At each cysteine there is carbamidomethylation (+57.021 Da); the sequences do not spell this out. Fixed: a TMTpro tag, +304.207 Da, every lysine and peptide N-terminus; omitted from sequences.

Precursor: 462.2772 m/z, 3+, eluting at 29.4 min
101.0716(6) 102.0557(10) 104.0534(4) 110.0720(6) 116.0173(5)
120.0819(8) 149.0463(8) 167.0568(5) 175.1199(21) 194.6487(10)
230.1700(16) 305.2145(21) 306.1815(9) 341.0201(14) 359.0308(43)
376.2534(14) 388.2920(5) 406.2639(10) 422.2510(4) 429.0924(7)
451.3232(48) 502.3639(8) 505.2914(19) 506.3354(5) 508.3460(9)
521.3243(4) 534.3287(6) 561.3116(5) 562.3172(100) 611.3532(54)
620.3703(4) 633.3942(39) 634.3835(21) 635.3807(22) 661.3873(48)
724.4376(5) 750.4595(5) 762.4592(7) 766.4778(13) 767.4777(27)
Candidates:
* AEGVICK | 0.99
Theoretical neutral mass: 1383.8041 Da | Precursor mass error: +4.1 ppm | Intensity explained: 55% | Neutral mass: 1383.810 Da | Order taken from the database: none
Peak annotations:
- immonium E, 102.0557
- cleaved tag, 305.2145
- y2^2, 306.1815
- b1, 376.2534
- y1, 451.3232
- b2, 505.2914
- a3, 534.3287
- b3, 562.3172
- y2, 611.3532
- a4, 633.3942
- b4, 661.3873
- y3, 724.4376

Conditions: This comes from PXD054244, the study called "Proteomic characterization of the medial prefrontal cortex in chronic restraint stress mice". The biological material was derived from Mus musculus. The protease used was trypsin. Measurements were performed with Orbitrap Fusion Lumos as the instrument.